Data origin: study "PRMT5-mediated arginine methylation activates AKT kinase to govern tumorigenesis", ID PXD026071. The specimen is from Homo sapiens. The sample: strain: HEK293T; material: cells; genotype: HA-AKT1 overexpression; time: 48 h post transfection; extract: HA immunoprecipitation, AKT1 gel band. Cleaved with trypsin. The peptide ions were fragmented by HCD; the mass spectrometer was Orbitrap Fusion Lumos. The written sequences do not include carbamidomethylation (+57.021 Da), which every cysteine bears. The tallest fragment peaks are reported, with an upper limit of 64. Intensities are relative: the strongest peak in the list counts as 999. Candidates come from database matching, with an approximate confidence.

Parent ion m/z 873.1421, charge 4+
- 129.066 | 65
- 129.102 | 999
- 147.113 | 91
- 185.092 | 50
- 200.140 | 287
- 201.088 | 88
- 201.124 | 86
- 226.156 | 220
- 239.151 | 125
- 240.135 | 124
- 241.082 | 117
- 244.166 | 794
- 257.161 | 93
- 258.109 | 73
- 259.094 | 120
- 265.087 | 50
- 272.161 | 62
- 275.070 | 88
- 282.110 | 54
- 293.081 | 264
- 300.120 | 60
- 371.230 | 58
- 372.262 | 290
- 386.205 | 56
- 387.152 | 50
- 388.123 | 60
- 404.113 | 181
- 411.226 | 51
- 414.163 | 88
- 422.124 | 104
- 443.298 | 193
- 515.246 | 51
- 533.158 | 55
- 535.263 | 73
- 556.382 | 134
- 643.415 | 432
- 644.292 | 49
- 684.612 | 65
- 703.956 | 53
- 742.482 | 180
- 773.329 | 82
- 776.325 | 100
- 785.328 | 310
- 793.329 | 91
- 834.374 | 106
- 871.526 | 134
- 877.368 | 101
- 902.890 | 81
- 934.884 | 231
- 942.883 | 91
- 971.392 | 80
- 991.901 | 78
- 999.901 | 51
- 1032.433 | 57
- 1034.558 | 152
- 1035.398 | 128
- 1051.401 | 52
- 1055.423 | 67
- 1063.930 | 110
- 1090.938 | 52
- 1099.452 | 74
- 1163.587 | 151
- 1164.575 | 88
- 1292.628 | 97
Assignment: KQEEEEM[Oxidation]DFRSGSPSDNSGAEEM[Dioxidation]EVSLAKPK (fairly confident, 90%)
Precursor mass error: +5.7 ppm
Share of listed intensity explained: 86%
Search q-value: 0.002
Protein match: RAC-alpha serine/threonine-protein kinase (AKT1, P31749)
Species: Homo sapiens
Measured neutral mass: 3488.539 Da
Order not fixed by the main ion series: K1-Q2, M7-D8, F9-S13, P14-S15, S18-G19
Peak annotations:
- 129.066 | 65 = internal-GA
- 129.102 | 999 = y1-H2O
- 147.113 | 91 = y1
- 185.092 | 50 = b3-NH3++
- 200.140 | 287 = internal-AK
- 201.088 | 88 = internal-AE
- 201.124 | 86 = internal-SL
- 226.156 | 220 = y2-H2O
- 239.151 | 125 = b2-H2O
- 240.135 | 124 = b2-NH3
- 241.082 | 117 = internal-EE-H2O
- 244.166 | 794 = y2
- 257.161 | 93 = b2
- 258.109 | 73 = internal-QE
- 259.094 | 120 = internal-EE
- 265.087 | 50 = internal-EM[Dioxidation]-CO
- 272.161 | 62 = internal-SLA
- 275.070 | 88 = internal-EM[Dioxidation]-H2O
- 282.110 | 54 = internal-PSD-H2O
- 293.081 | 264 = internal-EM[Dioxidation]
- 300.120 | 60 = internal-PSD
- 371.230 | 58 = internal-VSLA
- 372.262 | 290 = y3
- 386.205 | 56 = b3
- 387.152 | 50 = internal-QEE
- 388.123 | 60 = ?
- 404.113 | 181 = internal-EEM[Dioxidation]-H2O
- 411.226 | 51 = ?
- 414.163 | 88 = internal-PSDN
- 422.124 | 104 = internal-EEM[Dioxidation]
- 443.298 | 193 = y4
- 515.246 | 51 = b4
- 533.158 | 55 = ?
- 535.263 | 73 = ?
- 556.382 | 134 = y5
- 643.415 | 432 = y6
- 644.292 | 49 = b5
- 684.612 | 65 = ?
- 703.956 | 53 = ?
- 742.482 | 180 = y7
- 773.329 | 82 = b6
- 776.325 | 100 = b21+++
- 785.328 | 310 = b13++
- 793.329 | 91 = ?
- 834.374 | 106 = ?
- 871.526 | 134 = y8
- 877.368 | 101 = b15++
- 902.890 | 81 = ?
- 934.884 | 231 = b16++
- 942.883 | 91 = ?
- 971.392 | 80 = b8-CH4SO
- 991.901 | 78 = b17++
- 999.901 | 51 = ?
- 1032.433 | 57 = ?
- 1034.558 | 152 = y9
- 1035.398 | 128 = b8
- 1051.401 | 52 = ?
- 1055.423 | 67 = b19-NH3++
- 1063.930 | 110 = b19++
- 1090.938 | 52 = b20-NH3++
- 1099.452 | 74 = b20++
- 1163.587 | 151 = ?
- 1164.575 | 88 = ?
- 1292.628 | 97 = ?